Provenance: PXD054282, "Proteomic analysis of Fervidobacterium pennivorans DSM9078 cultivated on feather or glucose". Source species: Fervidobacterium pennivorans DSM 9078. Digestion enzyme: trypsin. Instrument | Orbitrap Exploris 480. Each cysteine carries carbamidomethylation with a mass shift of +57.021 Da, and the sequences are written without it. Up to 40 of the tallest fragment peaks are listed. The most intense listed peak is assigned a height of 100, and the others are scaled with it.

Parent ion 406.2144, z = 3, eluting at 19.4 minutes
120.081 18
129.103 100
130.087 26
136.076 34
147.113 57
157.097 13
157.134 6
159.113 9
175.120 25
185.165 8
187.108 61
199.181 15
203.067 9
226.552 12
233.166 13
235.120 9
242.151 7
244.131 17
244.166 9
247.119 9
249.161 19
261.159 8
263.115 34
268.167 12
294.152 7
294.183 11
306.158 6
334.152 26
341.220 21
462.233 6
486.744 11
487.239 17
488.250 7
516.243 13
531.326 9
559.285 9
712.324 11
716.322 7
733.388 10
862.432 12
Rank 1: VSDEGKIM(+15.99)PPK
Probability: 0.99
Modifications: oxidation on M8
Molecular formula: C52H89N13O18S
Theoretical neutral mass: 1215.6169 Da
Mass error: +3.6 ppm
Explained intensity: 44%
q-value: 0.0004
Organism: Fervidobacterium pennivorans
Residues whose order the peaks leave open: D3-I7
Fragment assignments: y1-H2O at 129.103, y1-NH3 at 130.087, y1 at 147.113, a2 at 159.113, b2 at 187.108, y2 at 244.166, y3 at 341.220, b9²⁺ at 487.239, y4 at 488.250, y10²⁺ at 559.285